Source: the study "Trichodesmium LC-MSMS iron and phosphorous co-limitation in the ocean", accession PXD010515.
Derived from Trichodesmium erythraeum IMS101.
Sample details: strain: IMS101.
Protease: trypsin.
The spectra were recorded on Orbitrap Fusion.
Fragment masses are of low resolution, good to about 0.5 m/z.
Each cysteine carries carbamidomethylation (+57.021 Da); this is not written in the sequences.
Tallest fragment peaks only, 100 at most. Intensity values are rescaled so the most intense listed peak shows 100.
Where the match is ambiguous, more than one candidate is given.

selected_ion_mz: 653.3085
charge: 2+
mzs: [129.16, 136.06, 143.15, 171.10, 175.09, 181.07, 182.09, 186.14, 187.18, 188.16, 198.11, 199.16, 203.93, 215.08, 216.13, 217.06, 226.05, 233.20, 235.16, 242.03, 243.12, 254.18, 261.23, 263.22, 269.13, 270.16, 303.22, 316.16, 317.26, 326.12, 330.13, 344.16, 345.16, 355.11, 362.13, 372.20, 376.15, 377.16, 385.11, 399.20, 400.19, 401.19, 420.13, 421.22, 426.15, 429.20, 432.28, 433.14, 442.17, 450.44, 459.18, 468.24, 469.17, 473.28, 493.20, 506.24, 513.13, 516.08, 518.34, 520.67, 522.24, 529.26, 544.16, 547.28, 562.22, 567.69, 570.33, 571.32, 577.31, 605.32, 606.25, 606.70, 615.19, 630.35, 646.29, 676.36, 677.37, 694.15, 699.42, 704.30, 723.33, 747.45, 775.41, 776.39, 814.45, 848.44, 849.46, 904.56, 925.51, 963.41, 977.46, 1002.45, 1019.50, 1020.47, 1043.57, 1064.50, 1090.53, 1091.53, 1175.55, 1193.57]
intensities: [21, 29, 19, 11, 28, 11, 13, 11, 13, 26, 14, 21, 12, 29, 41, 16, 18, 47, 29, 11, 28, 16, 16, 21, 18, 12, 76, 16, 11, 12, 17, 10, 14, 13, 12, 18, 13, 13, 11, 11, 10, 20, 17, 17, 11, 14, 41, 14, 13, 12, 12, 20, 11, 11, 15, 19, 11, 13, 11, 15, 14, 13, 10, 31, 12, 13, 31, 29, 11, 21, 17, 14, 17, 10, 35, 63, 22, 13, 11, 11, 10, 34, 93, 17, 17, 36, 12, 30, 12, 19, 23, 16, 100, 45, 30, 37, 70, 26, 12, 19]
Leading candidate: NTADEVAVEAMR, 99%
Modifications: none; Formula: C52H88N16O21S; Explained intensity: 33%; Bonds covered: 9 of 11; Protein: D-fructose 1,6-bisphosphatase class 2/sedoheptulose 1,7-bisphosphatase (Tery_0948, Q117I5); Protein positions: 30-41; Taxon: Trichodesmium erythraeum; Measured neutral mass: 1304.602 Da; Residues whose order the peaks leave open: N1-T2, A10-M11
Assigned peaks:
1019.50,y9
775.41,y7
1090.53,y10
676.36,y6
1020.47,y9 13C
216.13,b2
904.56,y8
175.09,y1
188.16,a2
1091.53,y10 13C
677.37,y6 13C
199.16,b2-NH3
605.32,y5
506.24,y4
269.13,b3-H2O
776.39,y7 13C
1002.45,y9-NH3
198.11,b2-H2O
377.16,y3
385.11,b4-NH3
513.13,b5-H2O
630.35,b6